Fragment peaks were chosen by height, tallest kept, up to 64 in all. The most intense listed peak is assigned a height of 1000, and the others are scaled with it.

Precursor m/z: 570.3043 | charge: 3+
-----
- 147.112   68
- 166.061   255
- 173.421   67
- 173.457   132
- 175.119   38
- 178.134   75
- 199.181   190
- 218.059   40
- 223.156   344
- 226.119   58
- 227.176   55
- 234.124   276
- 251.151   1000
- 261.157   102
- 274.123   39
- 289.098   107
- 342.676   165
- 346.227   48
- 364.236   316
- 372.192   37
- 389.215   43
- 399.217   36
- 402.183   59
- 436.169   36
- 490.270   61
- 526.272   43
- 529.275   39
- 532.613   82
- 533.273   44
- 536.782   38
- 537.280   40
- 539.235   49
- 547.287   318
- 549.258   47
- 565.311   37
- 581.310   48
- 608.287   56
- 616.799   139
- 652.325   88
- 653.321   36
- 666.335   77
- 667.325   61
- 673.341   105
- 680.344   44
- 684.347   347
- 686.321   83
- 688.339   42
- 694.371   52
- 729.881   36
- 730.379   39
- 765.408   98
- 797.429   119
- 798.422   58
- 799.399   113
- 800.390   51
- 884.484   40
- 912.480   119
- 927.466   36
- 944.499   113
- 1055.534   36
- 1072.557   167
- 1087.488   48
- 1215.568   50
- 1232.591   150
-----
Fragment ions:
147.11,y1
261.16,y2
389.22,y3
490.27,y4
547.29,y5
684.35,y6
342.68,y6++
797.43,y7
399.22,y7++
944.50,y8
1072.56,y10
536.78,y10++
1232.59,y11
616.80,y11++
673.34,y12++
729.88,y13++
798.42,y14++
532.61,y14+++
251.15,b2
364.24,b3
694.37,b6
765.41,b7
912.48,b8
372.19,y3-NH3
529.28,y5-H2O
666.34,y6-H2O
667.33,y6-NH3
927.47,y8-NH3
1055.53,y10-NH3
1215.57,y11-NH3
608.29,y11-NH3++
346.23,b3-H2O
223.16,a2
884.48,a8
199.18,II-CO internal
218.06,C[Carbamidomethyl]G internal
227.18,II internal
274.12,IC[Carbamidomethyl] internal
289.10,C[Carbamidomethyl]GA internal
402.18,IC[Carbamidomethyl]GA internal
436.17,C[Carbamidomethyl]GAF internal
537.28,y10++ iso1
730.38,y13++ iso1
Best match: LHIIC[Carbamidomethyl]GAFLHGTQNK
Confidence: firm, 99%
PTMs: carbamidomethylation on C5
Elemental formula: C76H121N23O20S
Monoisotopic mass: 1707.8879 Da
Error: +1.9 ppm
Matched intensity: 76%
Backbone bonds with an ion: 14 of 14
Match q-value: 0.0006
Species: Fusobacterium nucleatum

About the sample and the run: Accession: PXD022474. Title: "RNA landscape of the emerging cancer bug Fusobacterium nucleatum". The specimen is from Fusobacterium nucleatum subsp. nucleatum ATCC 23726. Recorded for this sample: strain: ATCC 23726. The protein sample was treated with trypsin for digestion. MS/MS on Orbitrap Fusion, fragmentation by HCD.